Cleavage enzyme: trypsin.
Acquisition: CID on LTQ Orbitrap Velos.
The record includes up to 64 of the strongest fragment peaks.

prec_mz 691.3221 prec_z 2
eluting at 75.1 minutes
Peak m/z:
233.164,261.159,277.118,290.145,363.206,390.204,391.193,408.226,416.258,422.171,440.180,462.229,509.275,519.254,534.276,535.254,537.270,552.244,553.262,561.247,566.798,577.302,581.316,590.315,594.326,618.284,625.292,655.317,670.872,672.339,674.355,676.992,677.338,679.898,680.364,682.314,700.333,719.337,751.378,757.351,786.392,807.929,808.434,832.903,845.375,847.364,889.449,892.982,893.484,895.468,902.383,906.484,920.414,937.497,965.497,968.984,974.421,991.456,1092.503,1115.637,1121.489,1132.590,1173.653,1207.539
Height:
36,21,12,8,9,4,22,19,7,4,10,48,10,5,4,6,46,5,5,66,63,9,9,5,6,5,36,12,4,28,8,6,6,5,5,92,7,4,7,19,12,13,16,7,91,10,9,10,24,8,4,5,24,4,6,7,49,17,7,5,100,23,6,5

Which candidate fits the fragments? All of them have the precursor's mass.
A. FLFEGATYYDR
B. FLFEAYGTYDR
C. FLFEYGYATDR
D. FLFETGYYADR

Option C, FLFEYGYATDR. The counts of b and y ions that match are 10 for A, 10 for B, 18 for C and 10 for D.

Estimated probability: 99%
Marked peaks: y9 = 1121.489; y6 = 682.314; y7 = 845.375; y9 2+ = 561.247; y8 = 974.421; y4 = 462.229; b4 = 537.270; a2 = 233.164; y5 = 625.292; a5 = 672.339; b7 = 920.414; y3 = 391.193; b2 = 261.159; b6 = 757.351; b3 = 408.226; b8 = 991.456; internal FE = 277.118; a4 = 509.275; internal FEY = 440.180; y2 = 290.145; b5 = 700.333; b9 = 1092.503; internal LFEY = 553.262; b4-H2O = 519.254; y9-H2O 2+ = 552.244; b10 = 1207.539; internal FEY-H2O = 422.171; internal LFE = 390.204